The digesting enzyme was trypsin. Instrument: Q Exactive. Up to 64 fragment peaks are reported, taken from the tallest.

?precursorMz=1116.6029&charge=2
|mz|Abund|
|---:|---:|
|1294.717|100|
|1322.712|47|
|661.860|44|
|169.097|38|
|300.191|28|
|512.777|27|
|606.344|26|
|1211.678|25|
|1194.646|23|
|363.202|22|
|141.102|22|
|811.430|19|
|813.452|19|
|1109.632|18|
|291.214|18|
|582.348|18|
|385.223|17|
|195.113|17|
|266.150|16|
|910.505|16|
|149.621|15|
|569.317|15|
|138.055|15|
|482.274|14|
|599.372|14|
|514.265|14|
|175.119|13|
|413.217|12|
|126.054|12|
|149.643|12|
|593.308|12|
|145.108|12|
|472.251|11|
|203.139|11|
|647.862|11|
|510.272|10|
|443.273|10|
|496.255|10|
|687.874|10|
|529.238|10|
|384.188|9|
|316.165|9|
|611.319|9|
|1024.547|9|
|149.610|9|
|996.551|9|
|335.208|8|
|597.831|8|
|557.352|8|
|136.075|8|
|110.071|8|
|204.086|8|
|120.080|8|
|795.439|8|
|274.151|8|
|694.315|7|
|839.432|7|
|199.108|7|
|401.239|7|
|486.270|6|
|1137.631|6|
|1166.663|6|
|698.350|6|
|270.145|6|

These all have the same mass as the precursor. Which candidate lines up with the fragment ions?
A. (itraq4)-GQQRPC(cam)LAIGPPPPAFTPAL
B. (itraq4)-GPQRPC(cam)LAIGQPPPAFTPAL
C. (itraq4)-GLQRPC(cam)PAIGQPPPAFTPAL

Answer: C
The matched b and y ions number 7 for A, 11 for B and 13 for C.

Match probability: 0.99
Peak annotations:
* 120.080 = imm. F
* 145.108 = whole tag
* 203.139 = y2
* 266.150 = internal PPA
* 270.145 = internal TPA
* 300.191 = y3
* 316.165 = internal PAF
* 363.202 = internal PPPA
* 401.239 = y4
* 413.217 = internal PPAF
* 443.273 = b3
* 510.272 = internal PPPAF
* 514.265 = internal PPAFT
* 582.348 = b4-NH3
* 597.831 = b10^2
* 599.372 = b4
* 611.319 = internal PPPAFT
* 661.860 = b11^2
* 795.439 = y8-H2O
* 813.452 = y8
* 839.432 = b6-NH3
* 910.505 = y9
* 996.551 = a8
* 1024.547 = b8
* 1109.632 = a9
* 1137.631 = b9
* 1166.663 = a10
* 1194.646 = b10
* 1294.717 = a11
* 1322.712 = b11